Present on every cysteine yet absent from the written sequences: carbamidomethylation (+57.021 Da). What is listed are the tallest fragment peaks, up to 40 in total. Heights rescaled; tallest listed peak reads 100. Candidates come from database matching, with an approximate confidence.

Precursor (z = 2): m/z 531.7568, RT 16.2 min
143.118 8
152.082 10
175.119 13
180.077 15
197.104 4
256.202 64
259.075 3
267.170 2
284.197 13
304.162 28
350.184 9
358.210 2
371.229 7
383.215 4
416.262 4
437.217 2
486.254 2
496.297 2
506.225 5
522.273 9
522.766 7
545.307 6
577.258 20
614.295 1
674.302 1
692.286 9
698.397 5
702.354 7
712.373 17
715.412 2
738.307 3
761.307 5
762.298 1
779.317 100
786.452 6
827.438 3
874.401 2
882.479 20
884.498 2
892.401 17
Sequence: [+42.0106]-KLSDASDER
How sure: confident
Modifications: acetylation on the N-terminus; Formula: C42H71N13O19; Cleavages seen: 7 of 8; Precursor neutral mass: 1061.499 Da; Residues the ladder does not order: S6-D7
Assignments:
143.118 8 a1
152.082 10 none
175.119 13 y1
180.077 15 none
197.104 4 none
256.202 64 a2
259.075 3 none
267.170 2 b2-NH3
284.197 13 b2
304.162 28 y2
350.184 9 none
358.210 2 none
371.229 7 b3
383.215 4 none
416.262 4 none
437.217 2 none
486.254 2 b4
496.297 2 none
506.225 5 y4
522.273 9 none
522.766 7 none
545.307 6 none
577.258 20 y5
614.295 1 none
674.302 1 none
692.286 9 y6
698.397 5 none
702.354 7 none
712.373 17 none
715.412 2 none
738.307 3 none
761.307 5 y7-H2O
762.298 1 y7-NH3
779.317 100 y7
786.452 6 none
827.438 3 none
874.401 2 none
882.479 20 none
884.498 2 none
892.401 17 y8

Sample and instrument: Material from Homo sapiens was analysed. Experimental condition: run type: fraction series; strain: Jurkat; material: cell lysate; extract: ubiquitinated peptides (COFRADIC enrichment); method: Q Exactive. The protease used was trypsin. Peptide fragmentation: HCD.